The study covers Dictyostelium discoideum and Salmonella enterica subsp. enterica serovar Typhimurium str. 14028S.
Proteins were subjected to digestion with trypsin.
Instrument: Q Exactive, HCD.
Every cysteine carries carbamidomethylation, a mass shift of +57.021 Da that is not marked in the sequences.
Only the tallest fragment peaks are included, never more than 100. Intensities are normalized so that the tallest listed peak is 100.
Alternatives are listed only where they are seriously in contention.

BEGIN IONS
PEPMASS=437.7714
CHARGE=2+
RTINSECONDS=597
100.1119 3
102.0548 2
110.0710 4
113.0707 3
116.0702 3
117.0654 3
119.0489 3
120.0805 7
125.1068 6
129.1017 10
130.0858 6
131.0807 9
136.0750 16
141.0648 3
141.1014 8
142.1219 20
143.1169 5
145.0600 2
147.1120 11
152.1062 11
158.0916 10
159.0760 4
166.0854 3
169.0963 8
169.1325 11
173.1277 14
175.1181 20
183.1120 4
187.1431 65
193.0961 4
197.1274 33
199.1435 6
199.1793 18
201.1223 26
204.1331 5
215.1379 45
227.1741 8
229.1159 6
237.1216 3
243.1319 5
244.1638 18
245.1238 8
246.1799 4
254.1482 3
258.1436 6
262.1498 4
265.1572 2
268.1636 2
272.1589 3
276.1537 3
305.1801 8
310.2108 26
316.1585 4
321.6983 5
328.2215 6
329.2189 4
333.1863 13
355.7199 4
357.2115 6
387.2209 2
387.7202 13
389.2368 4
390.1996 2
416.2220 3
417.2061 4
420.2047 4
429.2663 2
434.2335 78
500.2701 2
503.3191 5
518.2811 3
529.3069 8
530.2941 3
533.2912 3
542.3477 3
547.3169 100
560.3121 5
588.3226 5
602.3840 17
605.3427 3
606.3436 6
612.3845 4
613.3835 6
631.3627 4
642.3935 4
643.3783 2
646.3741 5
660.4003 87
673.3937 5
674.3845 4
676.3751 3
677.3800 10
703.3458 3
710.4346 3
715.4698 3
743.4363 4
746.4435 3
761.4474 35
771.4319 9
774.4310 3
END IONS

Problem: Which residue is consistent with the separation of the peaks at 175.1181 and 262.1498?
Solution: The difference is 87.0317, which corresponds to serine (S), residue mass 87.0320.

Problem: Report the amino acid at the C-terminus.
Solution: Arginine (R).

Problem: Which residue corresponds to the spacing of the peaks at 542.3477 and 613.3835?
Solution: That is a gap of 71.0358, so it matches alanine (A) (residue mass 71.0371).

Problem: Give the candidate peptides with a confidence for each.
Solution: LTILTASR
Confidence: almost certain, 99%

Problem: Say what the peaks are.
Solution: 547.32 y5 | 660.40 y6 | 434.23 y4 | 187.14 a2 | 215.14 b2 | 761.45 y7 | 197.13 b2-18 | 310.21 b3-18 | 175.12 y1 | 199.18 internal IL-28 | 333.19 y3 | 158.09 y1-17 | 131.08 internal AS-28 | 227.17 internal IL | 245.12 y2-17 | 529.31 y5-18 | 613.38 b6 | 328.22 b3 | 321.70 y6-18(2+) | 316.16 y3-17 | 262.15 y2 | 417.21 y4-17 | 642.39 y6-18 | 159.08 internal AS | 743.44 y7-18 | 542.35 b5 | 530.29 y5-17 | 416.22 y4-18 | 141.06 internal AS-18 | 265.16 y5-18(2+) | 643.38 y6-17 | 429.27 internal TILT

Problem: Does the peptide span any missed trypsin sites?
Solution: None were missed.

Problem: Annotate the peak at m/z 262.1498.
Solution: Identity of m/z 262.1498: y2 - the last 2 residues (SR), charge 1+.

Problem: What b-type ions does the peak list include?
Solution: b2, b3, b5 and b6.